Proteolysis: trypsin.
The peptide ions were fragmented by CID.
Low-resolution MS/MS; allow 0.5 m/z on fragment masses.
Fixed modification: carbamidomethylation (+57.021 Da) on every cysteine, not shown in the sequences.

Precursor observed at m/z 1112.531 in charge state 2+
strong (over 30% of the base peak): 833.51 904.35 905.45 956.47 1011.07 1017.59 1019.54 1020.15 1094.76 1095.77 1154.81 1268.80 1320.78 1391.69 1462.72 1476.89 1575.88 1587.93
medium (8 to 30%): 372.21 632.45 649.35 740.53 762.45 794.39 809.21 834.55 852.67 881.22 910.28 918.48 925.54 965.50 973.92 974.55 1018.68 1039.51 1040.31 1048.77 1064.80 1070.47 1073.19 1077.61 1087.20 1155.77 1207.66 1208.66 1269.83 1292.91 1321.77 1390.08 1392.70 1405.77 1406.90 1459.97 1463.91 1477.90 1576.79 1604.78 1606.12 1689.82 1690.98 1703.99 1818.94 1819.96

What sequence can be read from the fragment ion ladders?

Precursor neutral mass is 2223.047 Da (m/z 1112.531, charge state 2+).

In the y series, reading runs from the C-terminus and begins at water plus a proton (19.018):
y 649.35: +630.33 = an unresolved gap
y 762.45: +113.10 = L/I
y 833.51: +71.06 = A
y 904.35: +70.84 = A
y 1017.59: +113.24 = L/I
y 1154.81: +137.22 = H
y 1268.80: +113.99 = N
y 1405.77: +136.97 = H
y 1476.89: +71.12 = A
y 1604.78: +127.89 = K/Q
y 1703.99: +99.21 = V
Intact peptide (MH+) less the final y ion: 520.06 = an unresolved gap

b ladder as read from the N-terminus, with a proton (1.007) as the base:
b 956.47: +955.46 = an unresolved gap
b 1070.47: +114.00 = N
b 1207.66: +137.19 = H
b 1320.78: +113.12 = L/I
b 1391.69: +70.91 = A
b 1462.72: +71.03 = A
b 1575.88: +113.16 = L/I
b 1689.82: +113.94 = N
b 1818.94: +129.12 = E
Last b -> MH+ - H2O (whole peptide): 387.10 = an unresolved gap

So far the sequence reads {520.06}V(K/Q)AHNHLAALNE{387.10}, with masses in place of the unread parts. Any L could be I.

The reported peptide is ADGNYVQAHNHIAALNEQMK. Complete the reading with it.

- ADGNY: calculated 520.192, observed 520.06
- QMK: calculated 387.194, observed 387.10
Peptide mass: 2223.049 Da (calculated).

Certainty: confident, 99%
Fragment annotation: 649.35: y(5), 762.45: y(6), 833.51: y(7), 834.55: y(7) 13C, 852.67: y(15)^2, 904.35: y(8), 905.45: y(8) 13C, 956.47: b(9), 1017.59: y(9), 1018.68: y(9) 13C, 1019.54: y(18)^2, 1039.51: b(19)^2, 1070.47: b(10), 1154.81: y(10), 1155.77: y(10) 13C, 1207.66: b(11), 1208.66: b(11) 13C, 1268.80: y(11), 1269.83: y(11) 13C, 1320.78: b(12), 1321.77: b(12) 13C, 1391.69: b(13), 1392.70: b(13) 13C, 1405.77: y(12), 1406.90: y(12) 13C, 1462.72: b(14), 1463.91: b(14) 13C, 1476.89: y(13), 1477.90: y(13) 13C, 1575.88: b(15), 1576.79: b(15) 13C, 1604.78: y(14), 1689.82: b(16), 1690.98: b(16) 13C, 1703.99: y(15), 1818.94: b(17), 1819.96: b(17) 13C